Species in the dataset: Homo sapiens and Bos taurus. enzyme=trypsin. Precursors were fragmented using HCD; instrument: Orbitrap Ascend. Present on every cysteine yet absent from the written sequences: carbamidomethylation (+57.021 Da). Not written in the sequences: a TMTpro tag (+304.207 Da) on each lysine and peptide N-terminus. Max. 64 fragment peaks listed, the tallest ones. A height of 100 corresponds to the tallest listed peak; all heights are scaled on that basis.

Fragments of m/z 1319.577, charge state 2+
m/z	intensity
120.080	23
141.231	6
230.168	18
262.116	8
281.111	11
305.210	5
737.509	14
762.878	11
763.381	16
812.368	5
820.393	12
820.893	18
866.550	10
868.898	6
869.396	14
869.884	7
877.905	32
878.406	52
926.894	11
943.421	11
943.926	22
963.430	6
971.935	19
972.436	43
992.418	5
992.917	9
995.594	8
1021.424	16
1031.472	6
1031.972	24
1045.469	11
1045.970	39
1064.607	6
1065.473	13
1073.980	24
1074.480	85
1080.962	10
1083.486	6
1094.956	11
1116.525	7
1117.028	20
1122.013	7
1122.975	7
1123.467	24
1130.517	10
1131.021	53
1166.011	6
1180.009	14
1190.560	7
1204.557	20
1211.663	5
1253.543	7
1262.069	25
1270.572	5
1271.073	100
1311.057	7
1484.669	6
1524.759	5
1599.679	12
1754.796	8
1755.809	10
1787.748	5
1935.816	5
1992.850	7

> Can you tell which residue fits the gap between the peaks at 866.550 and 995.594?
For a gap of 129.044, the match is glutamate (E), with residue mass 129.043.

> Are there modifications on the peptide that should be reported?
Yes, it is modified: phosphorylation on S7.

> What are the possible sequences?
- KEESEES(ph)DDDMGFGLFD: 0.85
- KEES(ph)EESDDDMGFGLFD: 0.05
Same sequence; the site is what is uncertain.

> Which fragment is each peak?
- y2, 281.111
- b1, 737.509
- b2, 866.550
- b3, 995.594
- b5, 1211.663
- b10^2, 926.894
- b11^2, 992.418
- b14^2, 1122.975
- b4-18, 1064.607
- b8-98, 1524.759
- b8-98^2, 762.878
- b9-98^2, 820.393
- b10-98, 1754.796
- b10-98^2, 877.905
- b11-98^2, 943.421
- b12-98^2, 971.935
- b13-98^2, 1045.469
- b14-98^2, 1073.980
- b15-98^2, 1130.517
- precursor-98^2, 1270.572
- precursor-17^2, 1311.057
- GFG internal, 262.116
- imm(F), 120.080
- cleaved tag, 305.210
- b8-98^2 iso1, 763.381
- b9-98^2 iso1, 820.893
- b10-98^2 iso1, 878.406
- b11-98^2 iso1, 943.926
- b12-98^2 iso1, 972.436
- b11^2 iso1, 992.917
- b10-98 iso1, 1755.809

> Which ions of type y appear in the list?
y2.